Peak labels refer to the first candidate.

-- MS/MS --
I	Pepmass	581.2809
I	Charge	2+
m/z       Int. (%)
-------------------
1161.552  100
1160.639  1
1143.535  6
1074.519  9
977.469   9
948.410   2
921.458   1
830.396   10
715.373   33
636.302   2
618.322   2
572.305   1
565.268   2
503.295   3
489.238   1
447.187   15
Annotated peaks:
447.187 → b4
489.238 → y7^2
503.295 → y3
618.322 → y4
715.373 → y5
830.396 → y6
977.469 → y7
1074.519 → y8
1161.552 → precursor
Interpretation: SPFDPDNK(hib)R, probability 90%
Modifications: hydroxyisobutyrylation on K8 | Calculated monoisotopic mass: 1160.5462 Da | Intensity explained: 93% | Bond coverage: 6 of 8 | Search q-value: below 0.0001 | Protein's organism: Mus musculus | Order not shown by the fragments: N7-R9

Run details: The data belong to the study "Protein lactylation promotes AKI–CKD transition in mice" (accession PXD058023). Derived from Mus musculus. Peptides were produced with trypsin as the protease. Acquisition was done on timsTOF Pro. The software merged each recognised isotope cluster into one peak at charge 1.